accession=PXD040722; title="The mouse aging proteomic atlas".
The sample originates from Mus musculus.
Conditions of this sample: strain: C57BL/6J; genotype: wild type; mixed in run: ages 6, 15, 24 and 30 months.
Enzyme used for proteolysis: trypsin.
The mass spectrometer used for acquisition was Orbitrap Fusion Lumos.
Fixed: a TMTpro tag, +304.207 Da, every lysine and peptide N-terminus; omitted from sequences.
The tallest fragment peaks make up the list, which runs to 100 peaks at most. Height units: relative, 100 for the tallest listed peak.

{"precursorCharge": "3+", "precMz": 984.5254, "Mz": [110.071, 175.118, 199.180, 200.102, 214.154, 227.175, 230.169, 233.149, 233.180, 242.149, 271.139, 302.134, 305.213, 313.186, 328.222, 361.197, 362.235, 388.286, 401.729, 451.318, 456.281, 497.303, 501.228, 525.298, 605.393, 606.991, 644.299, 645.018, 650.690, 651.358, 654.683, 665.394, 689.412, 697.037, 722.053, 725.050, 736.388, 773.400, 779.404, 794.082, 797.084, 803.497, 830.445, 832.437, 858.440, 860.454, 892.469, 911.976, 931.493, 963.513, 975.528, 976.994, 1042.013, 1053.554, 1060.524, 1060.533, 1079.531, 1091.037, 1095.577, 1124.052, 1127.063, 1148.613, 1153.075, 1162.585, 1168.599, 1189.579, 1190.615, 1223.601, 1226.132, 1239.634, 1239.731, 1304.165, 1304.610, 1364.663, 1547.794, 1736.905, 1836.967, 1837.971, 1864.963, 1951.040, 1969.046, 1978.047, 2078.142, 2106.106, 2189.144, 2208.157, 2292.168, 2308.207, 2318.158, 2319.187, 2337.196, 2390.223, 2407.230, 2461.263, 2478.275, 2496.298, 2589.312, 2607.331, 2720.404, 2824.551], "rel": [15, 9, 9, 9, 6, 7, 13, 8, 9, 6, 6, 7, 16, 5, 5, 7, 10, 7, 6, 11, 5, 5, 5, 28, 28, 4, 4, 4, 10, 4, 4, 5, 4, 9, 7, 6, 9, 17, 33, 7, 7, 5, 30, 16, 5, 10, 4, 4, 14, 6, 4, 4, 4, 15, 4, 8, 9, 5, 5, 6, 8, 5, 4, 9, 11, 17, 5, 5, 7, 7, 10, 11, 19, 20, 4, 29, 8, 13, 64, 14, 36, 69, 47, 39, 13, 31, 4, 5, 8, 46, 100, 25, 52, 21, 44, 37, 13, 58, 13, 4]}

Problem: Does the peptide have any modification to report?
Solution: None.

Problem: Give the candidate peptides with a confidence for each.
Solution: GYPAHTEEDKQIQTEAAQLLT (very strong)

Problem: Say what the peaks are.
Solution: 233.149 y2+ +LT; 362.235 b1+ +G; 525.298 b2+ +Y; 830.445 b5+ +PAH; 931.493 b6+ +T; 1060.533 b7+ +E; 1189.579 b8+ +E; 1304.610 b9+ +D; 1736.905 b10+ +K; 1864.963 b11+ +Q; 1978.047 b12+ +I; 2106.106 b13+ +Q; 1053.554 b13++; 1168.599 b15++ +TE; 2407.230 b16+ +A; 2478.275 b17+ +A; 1239.634 b17++; 328.222 y3-H2O+; 456.281 y4-H2O+; 2189.144 b14-H2O+; 2319.187 b15-NH3+; 2390.223 b16-NH3+; 2461.263 b17-NH3+; 2589.312 b18-NH3+; 497.303 a2+; 1836.967 a11+; 199.180 internal-LL-CO; 200.102 internal-AQ; 214.154 internal-QI-CO; 227.175 internal-LL; 242.149 internal-QI; 271.139 internal-AAQ; 302.134 internal-TEA; 313.186 internal-AQL; 110.071 immonium H; 305.213 cleaved tag; 1837.971 a11+ isotope

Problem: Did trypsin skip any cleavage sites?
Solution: 1 altogether: after K10.

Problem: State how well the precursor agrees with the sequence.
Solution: Using the theoretical m/z of 984.5250, one obtains an error of +0.4 ppm.

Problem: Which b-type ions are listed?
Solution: b1, b2, b5, b6, b7, b8, b9, b10, b11, b12, b13, b15, b16 and b17.

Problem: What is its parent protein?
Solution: Regulator of microtubule dynamics protein 1 (Rmdn1, Q9DCV4), residues 283 to 303.